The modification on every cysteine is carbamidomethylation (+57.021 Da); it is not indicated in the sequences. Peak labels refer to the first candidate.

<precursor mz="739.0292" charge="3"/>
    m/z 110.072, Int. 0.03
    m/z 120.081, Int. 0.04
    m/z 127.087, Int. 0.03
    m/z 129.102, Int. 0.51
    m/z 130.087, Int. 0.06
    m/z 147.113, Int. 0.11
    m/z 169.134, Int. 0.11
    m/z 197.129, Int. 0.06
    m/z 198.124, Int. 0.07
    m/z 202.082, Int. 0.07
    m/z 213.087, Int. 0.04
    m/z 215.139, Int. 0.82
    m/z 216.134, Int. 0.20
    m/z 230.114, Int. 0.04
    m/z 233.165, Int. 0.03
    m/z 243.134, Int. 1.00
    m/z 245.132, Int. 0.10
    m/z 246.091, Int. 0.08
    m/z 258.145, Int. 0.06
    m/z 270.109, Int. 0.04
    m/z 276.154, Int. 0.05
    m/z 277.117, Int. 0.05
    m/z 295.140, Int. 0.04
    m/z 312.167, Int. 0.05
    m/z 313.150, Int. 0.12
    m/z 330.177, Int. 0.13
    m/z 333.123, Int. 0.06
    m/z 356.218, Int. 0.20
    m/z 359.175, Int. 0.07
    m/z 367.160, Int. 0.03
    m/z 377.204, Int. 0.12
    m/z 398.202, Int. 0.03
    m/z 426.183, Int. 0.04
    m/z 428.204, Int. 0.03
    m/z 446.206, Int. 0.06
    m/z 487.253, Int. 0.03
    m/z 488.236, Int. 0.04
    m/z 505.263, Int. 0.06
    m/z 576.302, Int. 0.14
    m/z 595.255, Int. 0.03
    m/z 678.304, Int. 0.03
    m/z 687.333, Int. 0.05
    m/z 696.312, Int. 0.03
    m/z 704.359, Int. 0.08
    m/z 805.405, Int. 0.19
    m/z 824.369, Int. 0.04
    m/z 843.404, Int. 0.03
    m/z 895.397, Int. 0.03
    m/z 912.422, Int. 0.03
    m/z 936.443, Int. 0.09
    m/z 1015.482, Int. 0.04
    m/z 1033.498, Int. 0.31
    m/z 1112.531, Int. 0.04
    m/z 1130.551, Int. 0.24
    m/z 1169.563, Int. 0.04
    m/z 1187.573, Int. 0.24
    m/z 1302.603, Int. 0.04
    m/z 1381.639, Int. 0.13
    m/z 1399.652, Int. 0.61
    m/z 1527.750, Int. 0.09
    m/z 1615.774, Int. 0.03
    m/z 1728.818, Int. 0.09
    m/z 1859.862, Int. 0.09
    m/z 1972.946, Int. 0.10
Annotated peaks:
| m/z | ion |
|---|---|
| 147.11 | y1 +K |
| 276.15 | y2 +E |
| 377.20 | y3 +T |
| 505.26 | y4 +Q |
| 576.30 | y5 +A |
| 704.36 | y6 +Q |
| 805.41 | y7 +T |
| 936.44 | y8 +M |
| 1033.50 | y9 +P |
| 1130.55 | y10 +P |
| 1187.57 | y11 +G |
| 1302.60 | y12 +D |
| 1399.65 | y13 +P |
| 1527.75 | y14 +K |
| 1728.82 | y16 +NS |
| 1859.86 | y17 +M |
| 1972.95 | y18 +L |
| 243.13 | b2 +LE |
| 356.22 | b3 +L |
| 487.25 | b4 +M |
| 129.10 | y1-H2O |
| 130.09 | y1-NH3 |
| 258.15 | y2-H2O |
| 488.24 | y4-NH3 |
| 687.33 | y6-NH3 |
| 1015.48 | y9-H2O |
| 1112.53 | y10-H2O |
| 1169.56 | y11-H2O |
| 1381.64 | y13-H2O |
| 215.14 | a2 |
| 198.12 | int(SK-H2O) |
| 202.08 | int(NS) |
| 213.09 | int(PD) |
| 216.13 | int(SK) |
| 230.11 | int(TQ) |
| 245.13 | int(LM) |
| 246.09 | int(MN) |
| 270.11 | int(PDG) |
| 312.17 | int(NSK-H2O) |
| 330.18 | int(NSK) |
| 333.12 | int(MNS) |
| 359.18 | int(LMN) |
| 367.16 | int(PDGP) |
| 398.20 | int(KPDG) |
| 446.21 | int(LMNS) |
| 595.26 | int(PDGPPM) |
Peptide: LELMNSKPDGPPMTQAQTEK [0.99]
Mods: none
Chemical formula: C93H155N25O33S2
Intensity explained: 89%
Bond coverage: 17 of 19
Order not shown by the fragments: L1-E2, N5-S6

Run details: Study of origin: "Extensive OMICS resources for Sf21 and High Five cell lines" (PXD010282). The study's record names Spodoptera frugiperda and Trichoplusia ni. Sample details: strain: Sf21; material: cells; extract: tryptic peptides, high pH reversed-phase prefractionated; method: MaxQuant Andromeda peak list, HCD FTMS. Peptides were generated by digestion with trypsin. Note that fragments of known charge are reported as if singly charged.